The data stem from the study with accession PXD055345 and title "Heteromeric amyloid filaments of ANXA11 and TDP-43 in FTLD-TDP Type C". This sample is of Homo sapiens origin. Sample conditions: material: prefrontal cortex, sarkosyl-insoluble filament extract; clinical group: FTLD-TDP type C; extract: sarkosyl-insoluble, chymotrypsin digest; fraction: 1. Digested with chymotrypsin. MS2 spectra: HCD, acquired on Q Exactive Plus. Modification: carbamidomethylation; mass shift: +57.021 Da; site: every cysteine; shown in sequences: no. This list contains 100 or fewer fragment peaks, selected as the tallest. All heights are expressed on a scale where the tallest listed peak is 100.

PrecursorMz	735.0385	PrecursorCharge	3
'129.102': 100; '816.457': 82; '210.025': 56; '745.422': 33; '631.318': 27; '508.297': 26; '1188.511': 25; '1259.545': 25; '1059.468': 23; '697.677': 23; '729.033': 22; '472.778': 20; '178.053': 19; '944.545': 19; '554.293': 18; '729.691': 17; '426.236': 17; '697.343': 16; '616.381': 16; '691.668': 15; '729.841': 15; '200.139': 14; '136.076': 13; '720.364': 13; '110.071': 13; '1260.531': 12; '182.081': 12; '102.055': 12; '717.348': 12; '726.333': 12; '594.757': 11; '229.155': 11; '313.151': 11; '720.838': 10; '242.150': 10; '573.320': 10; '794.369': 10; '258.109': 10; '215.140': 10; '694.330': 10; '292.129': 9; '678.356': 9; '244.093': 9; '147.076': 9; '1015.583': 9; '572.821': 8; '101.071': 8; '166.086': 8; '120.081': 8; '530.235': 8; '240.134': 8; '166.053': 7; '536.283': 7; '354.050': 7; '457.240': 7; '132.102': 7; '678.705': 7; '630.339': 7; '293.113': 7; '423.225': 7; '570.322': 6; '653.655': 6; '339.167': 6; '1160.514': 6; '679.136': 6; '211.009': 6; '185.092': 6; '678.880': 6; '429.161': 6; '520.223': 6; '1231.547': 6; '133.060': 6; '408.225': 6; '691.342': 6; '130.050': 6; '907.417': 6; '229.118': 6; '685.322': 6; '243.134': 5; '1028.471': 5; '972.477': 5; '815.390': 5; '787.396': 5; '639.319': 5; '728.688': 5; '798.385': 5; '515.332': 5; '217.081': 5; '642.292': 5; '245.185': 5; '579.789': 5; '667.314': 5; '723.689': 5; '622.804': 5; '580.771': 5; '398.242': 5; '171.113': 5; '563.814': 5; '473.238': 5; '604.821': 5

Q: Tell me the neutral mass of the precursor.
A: The value is 2202.094 Da, the product of (m/z − 1.00728) and 3.

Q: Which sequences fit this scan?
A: TSQRGTPSEDEAKAETIRNL (99%)

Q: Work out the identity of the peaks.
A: [(101.07, "imm Q"), (102.06, "imm E"), (132.10, "y1"), (229.12, "y2-NH3"), (429.16, "internal-PSED"), (472.78, "y8^2+"), (473.24, "b4"), (508.30, "y9^2+"), (515.33, "y4"), (530.24, "b10^2+"), (563.81, "y10-H2O^2+"), (572.82, "y10^2+"), (573.32, "y10^2+ 13C"), (594.76, "b11^2+"), (616.38, "y5"), (630.34, "y11^2+"), (631.32, "b6"), (685.32, "b13-H2O^2+"), (694.33, "b13^2+"), (720.84, "b14-H2O^2+"), (729.03, "precursor-H2O^3+"), (729.84, "b14^2+"), (745.42, "y6"), (794.37, "b15^2+"), (798.39, "b8-NH3"), (815.39, "b8"), (816.46, "y7"), (944.55, "y8"), (1015.58, "y9"), (1059.47, "b10"), (1160.51, "a11"), (1188.51, "b11"), (1231.55, "a12"), (1259.55, "b12")]